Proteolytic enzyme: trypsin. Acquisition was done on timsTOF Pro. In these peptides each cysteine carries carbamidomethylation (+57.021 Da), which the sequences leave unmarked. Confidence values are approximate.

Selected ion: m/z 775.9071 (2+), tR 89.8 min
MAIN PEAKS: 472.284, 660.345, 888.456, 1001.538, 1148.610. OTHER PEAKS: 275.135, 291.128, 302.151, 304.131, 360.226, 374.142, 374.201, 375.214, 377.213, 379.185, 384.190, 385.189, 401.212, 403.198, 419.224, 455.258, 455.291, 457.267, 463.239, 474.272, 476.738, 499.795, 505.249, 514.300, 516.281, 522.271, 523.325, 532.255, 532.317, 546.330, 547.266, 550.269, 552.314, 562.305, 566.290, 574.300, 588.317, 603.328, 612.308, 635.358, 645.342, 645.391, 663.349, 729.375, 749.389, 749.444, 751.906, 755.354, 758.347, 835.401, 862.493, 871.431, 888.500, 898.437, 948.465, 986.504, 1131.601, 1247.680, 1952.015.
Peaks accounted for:
y8 888.456
y10 1148.610
y6 660.345
y9 1001.538
y4 472.284
b6 663.349
b4 403.198
b3 304.131
b5-H2O 532.255
b5 550.269
y4-NH3 455.258
a6 635.358
y11 1247.680
b6-H2O 645.342
y5 603.328
a5 522.271
VFL internal 360.226
b4-H2O 385.189
y7-H2O 2+ 379.185
y10-NH3 2+ 566.290
y7-NH3 758.347
y8-NH3 871.431
AMV internal 302.151
Interpretation: TAMVFLLDGMPSLR
Estimated confidence: 0.99
Also possible: none in contention
Modifications: none
Elemental formula: C69H115N17O19S2
Matched intensity: 77%
Backbone bonds with an ion: 7 of 13
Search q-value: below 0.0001
Residues the ladder does not order: T1-M3, L7-D8, P11-R14